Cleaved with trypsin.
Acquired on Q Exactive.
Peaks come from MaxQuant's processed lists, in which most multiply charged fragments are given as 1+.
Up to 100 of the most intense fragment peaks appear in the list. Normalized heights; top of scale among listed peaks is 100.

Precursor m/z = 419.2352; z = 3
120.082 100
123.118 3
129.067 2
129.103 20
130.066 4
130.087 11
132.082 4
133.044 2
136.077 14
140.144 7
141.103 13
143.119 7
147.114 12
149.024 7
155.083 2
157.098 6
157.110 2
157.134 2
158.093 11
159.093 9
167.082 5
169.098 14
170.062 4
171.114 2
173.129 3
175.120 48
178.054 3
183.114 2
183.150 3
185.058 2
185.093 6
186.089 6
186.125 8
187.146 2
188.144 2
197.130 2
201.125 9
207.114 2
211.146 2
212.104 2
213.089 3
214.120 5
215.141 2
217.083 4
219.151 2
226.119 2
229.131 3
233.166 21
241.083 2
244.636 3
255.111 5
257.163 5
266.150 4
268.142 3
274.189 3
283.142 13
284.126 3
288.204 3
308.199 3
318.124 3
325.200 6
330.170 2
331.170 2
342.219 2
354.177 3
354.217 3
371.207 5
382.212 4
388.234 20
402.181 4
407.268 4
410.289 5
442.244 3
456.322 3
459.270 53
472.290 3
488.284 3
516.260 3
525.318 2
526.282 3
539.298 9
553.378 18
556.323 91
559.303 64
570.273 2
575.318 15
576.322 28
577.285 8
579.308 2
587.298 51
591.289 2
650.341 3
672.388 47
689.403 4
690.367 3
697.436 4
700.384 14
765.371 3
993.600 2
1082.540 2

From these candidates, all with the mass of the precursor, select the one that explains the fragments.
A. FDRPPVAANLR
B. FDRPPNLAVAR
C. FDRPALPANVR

The answer is C, FDRPALPANVR. Looking at matched b and y ions, we get 4 for A, 3 for B and 9 for C.

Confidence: high, 99%
Peak annotations:
imm(F)	120.082
internal PA-CO	141.103
y1-H2O	157.110
y1-NH3	158.093
internal PA	169.098
y1	175.120
internal LP-CO	183.150
internal AN	186.089
internal NV-CO	186.125
internal LP	211.146
internal NV	214.120
y2-NH3	257.163
y2	274.189
internal PAN	283.142
internal RPA	325.200
y3-NH3	371.207
internal PANV	382.212
y3	388.234
b3-NH3	402.181
y4-NH3	442.244
y4	459.270
b4	516.260
y5-NH3	539.298
y5	556.323
a5	559.303
b5-NH3	570.273
b5	587.298
a6	672.388
b6	700.384
y9	993.600